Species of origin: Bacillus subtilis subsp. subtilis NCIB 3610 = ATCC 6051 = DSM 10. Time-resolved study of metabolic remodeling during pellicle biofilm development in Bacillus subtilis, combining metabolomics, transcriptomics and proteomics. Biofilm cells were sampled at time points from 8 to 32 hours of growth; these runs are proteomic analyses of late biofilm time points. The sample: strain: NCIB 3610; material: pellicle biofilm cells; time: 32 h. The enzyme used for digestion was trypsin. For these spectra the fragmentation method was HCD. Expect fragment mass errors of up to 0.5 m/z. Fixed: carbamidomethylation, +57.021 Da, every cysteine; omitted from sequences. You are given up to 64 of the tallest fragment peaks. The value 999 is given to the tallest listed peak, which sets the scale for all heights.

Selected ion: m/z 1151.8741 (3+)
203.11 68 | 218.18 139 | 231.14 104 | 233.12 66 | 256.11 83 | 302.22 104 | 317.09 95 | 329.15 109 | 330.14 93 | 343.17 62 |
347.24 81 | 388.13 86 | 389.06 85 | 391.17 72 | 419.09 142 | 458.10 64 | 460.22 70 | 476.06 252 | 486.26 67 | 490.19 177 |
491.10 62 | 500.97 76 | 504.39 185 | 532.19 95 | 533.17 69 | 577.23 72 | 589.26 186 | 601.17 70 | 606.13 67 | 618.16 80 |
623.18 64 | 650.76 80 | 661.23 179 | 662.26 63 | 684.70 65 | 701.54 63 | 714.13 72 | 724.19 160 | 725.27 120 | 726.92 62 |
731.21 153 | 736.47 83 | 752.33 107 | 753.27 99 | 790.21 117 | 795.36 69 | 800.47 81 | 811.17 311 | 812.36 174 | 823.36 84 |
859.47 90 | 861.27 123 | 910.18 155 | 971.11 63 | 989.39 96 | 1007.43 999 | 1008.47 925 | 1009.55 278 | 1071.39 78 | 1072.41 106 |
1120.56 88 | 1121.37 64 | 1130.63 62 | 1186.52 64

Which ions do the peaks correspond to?
218.18 [y2 +AK], 347.24 [y3 +E], 476.06 [y4 +E], 589.26 [y5 +I], 752.33 [y6 +Y], 823.36 [y7 +A], 1007.43 [y9 +PS], 504.39 [y9^2], 1120.56 [y10 +I], 460.22 [b4], 623.18 [b5 +Y], 724.19 [b6 +T], 811.17 [b7 +S], 1071.39 [b9 +PY], 650.76 [b12^2 +GGD], 329.15 [y3-H2O], 458.10 [y4-H2O], 989.39 [y9-H2O], 606.13 [b5-NH3], 910.18 [y8 or y17-H2O^2], 812.36 [b7 iso1], 1121.37 [y10 iso1]

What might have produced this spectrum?
STDRYTSPYGGDLGFVTEASDNIPSAYIEEAK - confident, 99%